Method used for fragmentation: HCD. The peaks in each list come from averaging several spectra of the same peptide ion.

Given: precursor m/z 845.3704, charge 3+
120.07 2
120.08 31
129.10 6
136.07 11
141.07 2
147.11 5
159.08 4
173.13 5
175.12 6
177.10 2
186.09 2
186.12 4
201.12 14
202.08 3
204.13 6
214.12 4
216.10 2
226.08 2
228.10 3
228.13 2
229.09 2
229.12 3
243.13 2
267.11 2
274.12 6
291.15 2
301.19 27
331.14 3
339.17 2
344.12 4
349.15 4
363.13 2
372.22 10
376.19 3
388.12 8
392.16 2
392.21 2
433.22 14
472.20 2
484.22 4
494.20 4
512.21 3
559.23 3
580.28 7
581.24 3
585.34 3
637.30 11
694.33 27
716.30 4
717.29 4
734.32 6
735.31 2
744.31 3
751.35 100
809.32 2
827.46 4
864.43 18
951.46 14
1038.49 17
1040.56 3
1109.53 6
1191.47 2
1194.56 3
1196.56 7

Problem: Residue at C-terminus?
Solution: R, arginine.

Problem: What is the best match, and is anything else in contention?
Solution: GSFGYSYGGGSGGGFSASSLGGGFGGGSR - 99%

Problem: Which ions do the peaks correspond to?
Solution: 175.12 is y1, 376.19 is y4, 433.22 is y5, 580.28 is y6, 637.30 is y7, 694.33 is y8, 751.35 is y9, 864.43 is y10, 951.46 is y11, 1038.49 is y12, 1109.53 is y13, 1196.56 is y14, 349.15 is b4, 512.21 is b5, 1191.47 is b14, 734.32 is y9-NH3, 274.12 is b3-H2O, 331.14 is b4-H2O, 494.20 is b5-H2O, 581.24 is b6-H2O, 484.22 is a5, 141.07 is int SA-H2O, 159.08 is int SA, 173.13 is int SL-CO, 201.12 is int SL, 202.08 is int GGS, 228.13 is int LGG, 120.08 is immonium F, 136.07 is immonium Y, 735.31 is y9-NH3 iso1

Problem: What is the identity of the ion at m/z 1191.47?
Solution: Ion: b14. m/z: 1191.47. Corresponds to the first 14 residues (GSFGYSYGGGSGGG), charge 1+.